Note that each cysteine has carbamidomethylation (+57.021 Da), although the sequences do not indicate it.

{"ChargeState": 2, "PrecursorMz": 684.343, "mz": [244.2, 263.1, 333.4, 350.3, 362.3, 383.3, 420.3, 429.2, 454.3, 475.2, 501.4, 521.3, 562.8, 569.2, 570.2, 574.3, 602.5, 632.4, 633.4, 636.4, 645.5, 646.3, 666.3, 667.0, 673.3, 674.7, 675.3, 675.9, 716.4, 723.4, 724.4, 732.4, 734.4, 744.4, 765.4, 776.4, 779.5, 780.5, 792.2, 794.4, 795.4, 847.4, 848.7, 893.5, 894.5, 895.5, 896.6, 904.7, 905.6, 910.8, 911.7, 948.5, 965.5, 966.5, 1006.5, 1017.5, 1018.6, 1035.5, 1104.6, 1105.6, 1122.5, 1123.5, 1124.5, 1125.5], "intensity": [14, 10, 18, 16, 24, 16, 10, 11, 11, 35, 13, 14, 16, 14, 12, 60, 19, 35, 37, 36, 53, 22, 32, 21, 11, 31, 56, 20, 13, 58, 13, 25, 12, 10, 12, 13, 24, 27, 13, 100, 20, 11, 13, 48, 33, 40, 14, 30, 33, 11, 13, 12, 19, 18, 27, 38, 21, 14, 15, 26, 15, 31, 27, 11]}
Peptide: DFVLVASDTSSAR
Reliability: 0.99
Also possible: none close
Mods: none | Matched intensity: 52% | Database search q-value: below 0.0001 | Measured neutral mass: 1366.671 Da | Order not fixed by the main ion series: D1-F2, A12-R13
Ions assigned: y4 at 420.3, y5 at 521.3, y6 at 636.4, y7 at 723.4, y8 at 794.4, y9 at 893.5, y10 at 1006.5, y11 at 1105.6, b2 at 263.1, b4 at 475.2, b5 at 574.3, b6 at 645.5, b7 at 732.4, b8 at 847.4, b9 at 948.5, b10 at 1035.5, b11 at 1122.5, b10-18 at 1017.5, b11-18 at 1104.6, b3 or y7^2 at 362.3, prec-18^2 at 675.3, b6 isotope at 646.3, y7 isotope at 724.4, y8 isotope at 795.4, y9 isotope at 894.5, b10-18 isotope at 1018.6

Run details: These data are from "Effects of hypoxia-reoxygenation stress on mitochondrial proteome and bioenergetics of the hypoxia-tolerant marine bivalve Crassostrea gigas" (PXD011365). Organism of origin: Magallana gigas. The sample: material: gill mitochondria; extract: phosphoprotein-enriched mitochondrial proteins. enzyme=trypsin. Fragment masses are of low resolution, good to about 0.5 m/z.